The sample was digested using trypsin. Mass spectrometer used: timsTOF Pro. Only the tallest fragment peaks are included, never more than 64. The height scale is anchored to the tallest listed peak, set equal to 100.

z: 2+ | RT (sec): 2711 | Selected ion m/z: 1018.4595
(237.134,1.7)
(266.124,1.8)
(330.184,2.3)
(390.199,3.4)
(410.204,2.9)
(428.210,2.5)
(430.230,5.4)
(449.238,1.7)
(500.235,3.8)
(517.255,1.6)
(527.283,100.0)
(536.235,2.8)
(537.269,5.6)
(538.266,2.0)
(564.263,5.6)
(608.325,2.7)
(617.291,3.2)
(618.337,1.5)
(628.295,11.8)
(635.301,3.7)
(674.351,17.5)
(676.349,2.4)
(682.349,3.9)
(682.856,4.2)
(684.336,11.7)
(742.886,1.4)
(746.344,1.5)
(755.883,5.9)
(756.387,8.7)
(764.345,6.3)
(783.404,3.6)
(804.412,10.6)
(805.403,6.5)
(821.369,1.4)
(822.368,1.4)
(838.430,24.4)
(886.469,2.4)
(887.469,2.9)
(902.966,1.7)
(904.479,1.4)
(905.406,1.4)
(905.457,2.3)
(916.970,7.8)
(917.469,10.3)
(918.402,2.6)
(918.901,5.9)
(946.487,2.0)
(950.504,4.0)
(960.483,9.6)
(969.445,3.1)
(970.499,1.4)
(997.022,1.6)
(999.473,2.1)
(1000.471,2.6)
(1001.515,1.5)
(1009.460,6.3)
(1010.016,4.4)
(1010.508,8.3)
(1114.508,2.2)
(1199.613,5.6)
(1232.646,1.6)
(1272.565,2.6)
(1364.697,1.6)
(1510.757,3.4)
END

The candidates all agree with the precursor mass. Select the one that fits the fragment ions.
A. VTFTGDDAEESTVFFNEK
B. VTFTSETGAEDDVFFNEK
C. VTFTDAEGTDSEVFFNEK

Choice C (VTFTDAEGTDSEVFFNEK).

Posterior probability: 0.99
Peak annotations:
- 390.199: y3
- 537.269: y4
- 684.336: y5
- 783.404: y6
- 999.473: y8
- 1114.508: y9
- 1272.565: y11
- 918.402: y16++
- 449.238: b4
- 564.263: b5
- 635.301: b6
- 764.345: b7
- 821.369: b8
- 330.184: b3-H2O
- 617.291: b6-H2O
- 746.344: b7-H2O
- 1009.460: p-H2O++
- 822.368: b8 isotope
- 1000.471: y8 isotope